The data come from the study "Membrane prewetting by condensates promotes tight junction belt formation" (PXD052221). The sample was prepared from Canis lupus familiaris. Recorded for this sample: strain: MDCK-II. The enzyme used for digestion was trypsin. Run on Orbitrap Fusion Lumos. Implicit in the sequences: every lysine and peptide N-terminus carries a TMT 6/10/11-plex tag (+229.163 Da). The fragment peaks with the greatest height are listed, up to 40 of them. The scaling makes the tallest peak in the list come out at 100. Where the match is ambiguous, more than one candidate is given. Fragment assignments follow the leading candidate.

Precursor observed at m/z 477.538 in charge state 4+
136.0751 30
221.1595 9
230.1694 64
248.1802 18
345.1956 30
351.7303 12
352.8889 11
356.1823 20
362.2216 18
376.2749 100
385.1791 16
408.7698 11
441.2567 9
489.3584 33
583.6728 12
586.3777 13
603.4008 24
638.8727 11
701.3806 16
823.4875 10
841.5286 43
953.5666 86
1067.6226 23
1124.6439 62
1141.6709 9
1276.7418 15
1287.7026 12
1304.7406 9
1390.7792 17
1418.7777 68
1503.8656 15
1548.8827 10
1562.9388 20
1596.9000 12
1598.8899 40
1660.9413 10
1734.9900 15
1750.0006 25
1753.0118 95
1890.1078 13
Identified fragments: [(136.0751, "imm(Y)"), (230.1694, "tag ion"), (345.1956, "b1"), (351.7303, "b2²⁺"), (362.2216, "b5³⁺"), (376.2749, "y1"), (489.3584, "y2"), (586.3777, "y3-NH3"), (603.4008, "y3"), (701.3806, "b8-NH3²⁺"), (823.4875, "y5"), (841.5286, "b3-NH3"), (1067.6226, "b5-NH3"), (1124.6439, "b6-NH3"), (1141.6709, "b6"), (1276.7418, "a7"), (1287.7026, "b7-NH3"), (1304.7406, "b7"), (1390.7792, "a8"), (1418.7777, "b8"), (1562.9388, "y9")]
Best match: DKRPEGYNLK
Certainty: 0.99
Runners-up: none close
PTMs: only the fixed ones
Monoisotopic mass: 1906.1245 Da
Backbone bonds with an ion: 7 of 9
Observed mass: 1906.123 Da
Stretches of unproven order: R3-E5